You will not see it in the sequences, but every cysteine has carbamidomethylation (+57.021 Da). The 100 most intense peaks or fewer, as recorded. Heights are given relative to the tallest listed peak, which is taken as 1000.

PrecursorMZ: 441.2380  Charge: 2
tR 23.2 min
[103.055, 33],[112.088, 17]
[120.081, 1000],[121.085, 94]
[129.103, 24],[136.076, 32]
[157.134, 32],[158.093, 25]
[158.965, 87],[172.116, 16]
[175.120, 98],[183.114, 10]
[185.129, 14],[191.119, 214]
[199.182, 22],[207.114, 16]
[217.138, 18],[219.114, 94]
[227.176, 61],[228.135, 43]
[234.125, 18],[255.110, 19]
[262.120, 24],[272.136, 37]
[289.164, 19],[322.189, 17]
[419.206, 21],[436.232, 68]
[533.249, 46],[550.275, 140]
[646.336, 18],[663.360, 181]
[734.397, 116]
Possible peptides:
1) FALNFNR | 0.99
Modified residues: none
Elemental formula: C41H60N12O10
Calculated monoisotopic mass: 880.4555 Da
Error: +6.7 ppm
Matched intensity: 87%
Bonds covered: 6 of 6
Observed mass: 880.461 Da
Residues whose order the peaks leave open: none
Peak labels: 112.088 (immonium R-NH3), 120.081 (immonium F), 121.085 (immonium F M+1), 157.134 (int. AL-CO), 158.093 (y1-NH3+), 175.120 (y1+), 185.129 (int. AL), 191.119 (a2+), 219.114 (b2+), 228.135 (int. LN), 234.125 (int. NF-CO), 262.120 (int. NF), 272.136 (y2-NH3+), 289.164 (y2+), 419.206 (y3-NH3+), 436.232 (y3+), 533.249 (y4-NH3+), 550.275 (y4+), 646.336 (y5-NH3+), 663.360 (y5+), 734.397 (y6+)

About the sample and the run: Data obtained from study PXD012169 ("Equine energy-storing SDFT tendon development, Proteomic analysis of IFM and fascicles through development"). The sample was sourced from Equus caballus. Sample details: material: superficial digital flexor tendon interfascicular matrix. The sample was digested using trypsin. Spectra from Q Exactive.